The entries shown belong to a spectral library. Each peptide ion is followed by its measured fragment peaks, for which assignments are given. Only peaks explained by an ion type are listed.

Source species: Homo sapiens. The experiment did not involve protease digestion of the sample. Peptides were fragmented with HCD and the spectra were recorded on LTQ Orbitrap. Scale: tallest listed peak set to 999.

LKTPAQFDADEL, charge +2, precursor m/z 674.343
#1 1216.58=352 [b11]
#2 1087.54=649 [b10]
#3 1005.44=171 [y9]
#4 972.51=217 [b9]
#5 901.48=210 [b8]
#6 559.25=180 [int(PAQFD)]
#7 449.17=147 [int(FDAD)]
#8 431.14=154 [int(DADE)]
#9 398.20=147 [int(TPAQ)]
#10 343.23=299 [b3]
#11 302.10=166 [int(DAD)]
#12 297.15=204 [int(PAQ)]
#13 243.13=778 [y2-H2O]
#14 242.19=486 [b2]
#15 132.10=577 [y1]
#16 120.08=999 [imm(F)]
Assignment confidence: 99%